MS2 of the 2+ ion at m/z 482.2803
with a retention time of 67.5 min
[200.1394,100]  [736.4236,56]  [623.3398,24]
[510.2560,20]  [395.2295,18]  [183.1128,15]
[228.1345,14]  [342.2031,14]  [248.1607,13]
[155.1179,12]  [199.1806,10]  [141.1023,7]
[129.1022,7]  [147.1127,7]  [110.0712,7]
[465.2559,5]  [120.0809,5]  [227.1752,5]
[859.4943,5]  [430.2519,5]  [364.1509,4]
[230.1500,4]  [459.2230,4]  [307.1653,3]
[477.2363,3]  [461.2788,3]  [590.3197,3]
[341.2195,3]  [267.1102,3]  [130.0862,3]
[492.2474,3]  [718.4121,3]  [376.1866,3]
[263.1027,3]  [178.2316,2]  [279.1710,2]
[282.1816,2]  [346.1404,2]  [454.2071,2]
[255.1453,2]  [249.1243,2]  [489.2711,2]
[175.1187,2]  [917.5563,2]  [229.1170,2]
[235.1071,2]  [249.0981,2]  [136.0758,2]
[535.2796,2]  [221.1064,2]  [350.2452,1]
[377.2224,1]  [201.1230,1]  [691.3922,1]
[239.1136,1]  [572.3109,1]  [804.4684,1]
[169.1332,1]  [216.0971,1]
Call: NILIDFTK
Reliability: confident, 99%
Mods: none; Molecular formula: C45H74N10O13; Calculated mass: 962.5437 Da; Intensity explained: 77%; Backbone bonds with an ion: 6 of 7; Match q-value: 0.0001; Measured neutral mass: 962.546 Da; Order not fixed by the main ion series: N1-I2
Peak labels: a2+ at 200.1394 | y6+ at 736.4236 | y5+ at 623.3398 | y4+ at 510.2560 | y3+ at 395.2295 | b2+ at 228.1345 | LID internal at 342.2031 | y2+ at 248.1607 | IL-CO internal at 199.1806 | y1-H2O+ at 129.1022 | y1+ at 147.1127 | immonium F at 120.0809 | IL internal at 227.1752 | DFT internal at 364.1509 | y2-H2O+ at 230.1500 | IDFT internal at 477.2363 | b3+ at 341.2195 | y1-NH3+ at 130.0862 | y4-H2O+ at 492.2474 | y6-H2O+ at 718.4121 | IDF internal at 376.1866 | DF internal at 263.1027 | DFT-H2O internal at 346.1404 | FT internal at 249.1243 | LIDF internal at 489.2711 | ID internal at 229.1170 | DF-CO internal at 235.1071 | y3-H2O+ at 377.2224 | ID-CO internal at 201.1230

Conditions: Taxon: Mus musculus. The digest was prepared with trypsin. The fragmentation method was HCD, and the measurements were made on Orbitrap Fusion Lumos.